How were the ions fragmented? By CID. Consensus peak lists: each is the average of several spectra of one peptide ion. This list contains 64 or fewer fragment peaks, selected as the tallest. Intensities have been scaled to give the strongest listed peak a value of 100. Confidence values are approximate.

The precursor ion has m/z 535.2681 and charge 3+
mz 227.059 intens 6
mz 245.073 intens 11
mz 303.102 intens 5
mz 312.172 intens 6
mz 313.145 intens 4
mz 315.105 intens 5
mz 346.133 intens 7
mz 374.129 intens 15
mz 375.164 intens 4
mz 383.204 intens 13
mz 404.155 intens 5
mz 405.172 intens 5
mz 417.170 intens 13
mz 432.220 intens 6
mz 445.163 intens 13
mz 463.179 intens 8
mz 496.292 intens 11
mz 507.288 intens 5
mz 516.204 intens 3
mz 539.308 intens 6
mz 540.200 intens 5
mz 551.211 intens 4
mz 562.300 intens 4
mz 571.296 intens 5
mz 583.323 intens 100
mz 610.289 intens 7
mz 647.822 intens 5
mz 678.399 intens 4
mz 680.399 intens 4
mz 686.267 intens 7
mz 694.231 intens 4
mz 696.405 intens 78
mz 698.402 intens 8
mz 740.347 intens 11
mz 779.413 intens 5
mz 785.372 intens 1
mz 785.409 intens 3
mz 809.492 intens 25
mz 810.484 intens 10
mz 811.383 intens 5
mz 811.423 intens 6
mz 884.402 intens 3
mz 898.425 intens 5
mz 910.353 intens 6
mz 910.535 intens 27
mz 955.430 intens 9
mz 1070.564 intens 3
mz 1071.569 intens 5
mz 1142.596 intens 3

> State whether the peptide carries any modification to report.
Yes, modified as follows: carbamidomethylation on C6.

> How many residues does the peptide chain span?
14 amino acid residues.

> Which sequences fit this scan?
{"EDFAAC(+57.02)TIISIAHR": 0.99}

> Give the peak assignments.
m/z 312.172: y2
m/z 383.204: y3
m/z 496.292: y4
m/z 583.323: y5
m/z 696.405: y6
m/z 809.492: y7
m/z 910.535: y8
m/z 1070.564: y9
m/z 571.296: y10^2+
m/z 245.073: b2
m/z 463.179: b4
m/z 694.231: b6
m/z 678.399: y6-H2O
m/z 562.300: y10-H2O^2+
m/z 227.059: b2-H2O
m/z 374.129: b3-H2O
m/z 445.163: b4-H2O
m/z 516.204: b5-H2O
m/z 375.164: int(C(+57.02)TI)
m/z 404.155: int(AAC(+57.02)T)
m/z 405.172: int(DFAA)
m/z 810.484: y7 isotope

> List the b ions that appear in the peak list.
b2, b4 and b6.